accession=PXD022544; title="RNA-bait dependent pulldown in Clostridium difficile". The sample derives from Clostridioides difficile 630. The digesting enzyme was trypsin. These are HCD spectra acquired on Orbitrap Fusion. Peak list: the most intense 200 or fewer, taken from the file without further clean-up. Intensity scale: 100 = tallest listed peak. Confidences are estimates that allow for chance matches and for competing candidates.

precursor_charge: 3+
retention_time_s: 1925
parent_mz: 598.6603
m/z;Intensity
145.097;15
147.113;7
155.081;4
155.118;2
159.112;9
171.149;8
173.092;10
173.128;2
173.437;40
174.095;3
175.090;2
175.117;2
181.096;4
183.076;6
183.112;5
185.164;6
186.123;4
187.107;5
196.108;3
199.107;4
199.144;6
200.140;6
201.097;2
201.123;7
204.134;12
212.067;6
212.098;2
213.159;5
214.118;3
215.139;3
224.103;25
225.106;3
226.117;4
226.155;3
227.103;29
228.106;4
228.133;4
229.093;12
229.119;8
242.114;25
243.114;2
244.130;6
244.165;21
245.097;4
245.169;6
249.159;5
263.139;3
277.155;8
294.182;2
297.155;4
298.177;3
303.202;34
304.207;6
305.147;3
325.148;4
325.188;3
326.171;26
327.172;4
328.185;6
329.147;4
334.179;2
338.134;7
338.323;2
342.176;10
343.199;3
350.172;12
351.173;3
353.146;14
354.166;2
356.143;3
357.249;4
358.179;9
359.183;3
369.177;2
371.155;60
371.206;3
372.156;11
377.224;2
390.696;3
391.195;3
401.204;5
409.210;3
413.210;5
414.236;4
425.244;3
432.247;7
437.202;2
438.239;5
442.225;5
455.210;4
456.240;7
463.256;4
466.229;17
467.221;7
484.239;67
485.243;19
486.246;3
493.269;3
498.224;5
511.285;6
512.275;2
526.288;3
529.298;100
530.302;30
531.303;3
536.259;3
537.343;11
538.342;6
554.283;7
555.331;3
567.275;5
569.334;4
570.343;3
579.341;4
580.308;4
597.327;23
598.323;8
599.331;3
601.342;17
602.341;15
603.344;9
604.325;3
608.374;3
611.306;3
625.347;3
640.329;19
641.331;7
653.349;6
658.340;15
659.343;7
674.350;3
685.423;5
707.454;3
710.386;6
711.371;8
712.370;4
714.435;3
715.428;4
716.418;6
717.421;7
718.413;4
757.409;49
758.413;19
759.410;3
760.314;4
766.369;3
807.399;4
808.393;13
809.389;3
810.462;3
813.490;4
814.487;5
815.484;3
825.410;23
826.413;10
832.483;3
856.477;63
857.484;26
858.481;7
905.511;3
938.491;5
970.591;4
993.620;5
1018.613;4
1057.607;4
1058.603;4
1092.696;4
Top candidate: [Acetyl]-AQELINNIVVEPEVGK
How sure: very likely, 85%
Alternative assignments: another sequence or form (long shot, 15%)
Mods: acetylation on the N-terminus; Calculated monoisotopic mass: 1792.9571 Da; Error: +1.1 ppm; Share of listed intensity explained: 61%; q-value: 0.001; Protein's organism: Clostridioides difficile; Order not fixed by the main ion series: A1-Q2, I5-N6
Ion assignments: 147.113 -> y1 +K, 204.134 -> y2 +G, 303.202 -> y3 +V, 432.247 -> y4 +E, 529.298 -> y5 +P, 658.340 -> y6 +E, 757.409 -> y7 +V, 856.477 -> y8 +V, 242.114 -> b2 +[Acetyl]-AQ, 371.155 -> b3 +E, 484.239 -> b4 +L, 711.371 -> b6 +IN, 825.410 -> b7 +N, 938.491 -> b8 +I, 186.123 -> y2-H2O, 187.107 -> y2-NH3, 414.236 -> y4-H2O, 511.285 -> y5-H2O, 512.275 -> y5-NH3, 640.329 -> y6-H2O, 224.103 -> b2-H2O, 353.146 -> b3-H2O, 466.229 -> b4-H2O, 807.399 -> b7-H2O, 214.118 -> a2, 171.149 -> internal VV-CO, 185.164 -> internal IV-CO, 199.107 -> internal EP-CO, 199.144 -> internal VV, 200.140 -> internal IN-CO, 201.097 -> internal NN-CO, 201.123 -> internal VE-CO, 213.159 -> internal IV, 227.103 -> internal EP, 228.133 -> internal IN, 229.093 -> internal NN, 229.119 -> internal VE, 326.171 -> internal VEP, 328.185 -> internal VVE, 338.134 -> internal EPE-H2O, 342.176 -> internal INN, 356.143 -> internal EPE, 455.210 -> internal VEPE, 225.106 -> b2-H2O iso1, 228.106 -> internal EP iso1, 304.207 -> y3 iso1, 327.172 -> internal VEP iso1, 372.156 -> b3 iso1, 485.243 -> b4 iso1, 486.246 -> b4 iso2, 530.302 -> y5 iso1, 531.303 -> y5 iso2, 641.331 -> y6-H2O iso1, 659.343 -> y6 iso1, 712.370 -> b6 iso1, 758.413 -> y7 iso1, 759.410 -> y7 iso2, 826.413 -> b7 iso1, 857.484 -> y8 iso1, 858.481 -> y8 iso2